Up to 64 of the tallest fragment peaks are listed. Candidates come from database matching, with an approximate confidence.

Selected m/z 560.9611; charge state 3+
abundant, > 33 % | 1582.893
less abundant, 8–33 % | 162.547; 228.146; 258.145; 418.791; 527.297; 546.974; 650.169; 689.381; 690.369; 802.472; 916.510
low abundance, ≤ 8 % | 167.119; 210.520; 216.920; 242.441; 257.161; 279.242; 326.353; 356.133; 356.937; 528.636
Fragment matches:
689.381 → y6
802.472 → y7
916.510 → y8
228.146 → b2
257.161 → y2-H2O
258.145 → y2-NH3
Possible sequences:
- RAS[+79.9663]KEINLETLAQK | 0.90
Modified residues: phosphorylation on S3 | Formula: C68H122N21O26P | Theoretical neutral mass: 1679.8608 Da | Share of listed intensity explained: 30% | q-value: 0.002 | Precursor neutral mass: 1679.861 Da | Order taken from the database: R1-A2, S3-I6, E9-K14

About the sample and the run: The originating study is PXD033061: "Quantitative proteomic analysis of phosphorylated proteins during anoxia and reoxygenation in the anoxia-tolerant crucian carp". Source organism: Carassius carassius. Sample details: material: brain; extract: phosphopeptides (TiO2 enrichment). enzyme=trypsin. The instrument in this experiment was Q Exactive.